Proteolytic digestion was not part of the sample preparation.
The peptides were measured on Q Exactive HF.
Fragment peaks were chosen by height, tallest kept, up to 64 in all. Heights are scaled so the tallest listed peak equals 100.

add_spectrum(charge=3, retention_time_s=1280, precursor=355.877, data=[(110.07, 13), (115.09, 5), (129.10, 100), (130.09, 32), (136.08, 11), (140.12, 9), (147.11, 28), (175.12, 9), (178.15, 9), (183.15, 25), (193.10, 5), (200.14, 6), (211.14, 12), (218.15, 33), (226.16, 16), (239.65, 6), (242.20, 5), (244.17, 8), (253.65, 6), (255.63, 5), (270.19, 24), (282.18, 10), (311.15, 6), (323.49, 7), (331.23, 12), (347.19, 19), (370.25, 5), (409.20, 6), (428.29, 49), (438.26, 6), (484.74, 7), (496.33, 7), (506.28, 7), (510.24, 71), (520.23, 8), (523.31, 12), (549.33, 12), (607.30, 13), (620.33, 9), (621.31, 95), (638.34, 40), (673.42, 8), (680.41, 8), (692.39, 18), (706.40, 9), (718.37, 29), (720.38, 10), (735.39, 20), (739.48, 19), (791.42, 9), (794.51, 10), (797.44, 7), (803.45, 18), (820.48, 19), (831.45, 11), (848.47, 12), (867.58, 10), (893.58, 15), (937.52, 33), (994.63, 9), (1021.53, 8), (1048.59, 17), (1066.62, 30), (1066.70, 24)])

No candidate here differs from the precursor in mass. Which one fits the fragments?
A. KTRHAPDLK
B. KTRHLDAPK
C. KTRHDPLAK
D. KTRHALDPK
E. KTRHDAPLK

Result: C, KTRHDPLAK.

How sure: 99%
Marked peaks:
m/z 147.11: y1
m/z 218.15: y2
m/z 331.23: y3
m/z 428.29: y4
m/z 937.52: y8
m/z 523.31: b4
m/z 638.34: b5
m/z 735.39: b6
m/z 848.47: b7
m/z 129.10: y1-H2O
m/z 130.09: y1-NH3
m/z 200.14: y2-H2O
m/z 506.28: b4-NH3
m/z 253.65: b4-NH3²⁺
m/z 620.33: b5-H2O
m/z 621.31: b5-NH3
m/z 718.37: b6-NH3
m/z 831.45: b7-NH3
m/z 820.48: a7
m/z 282.18: internal-PLA
m/z 409.20: internal-RHD
m/z 510.24: internal-TRHD
m/z 110.07: immonium H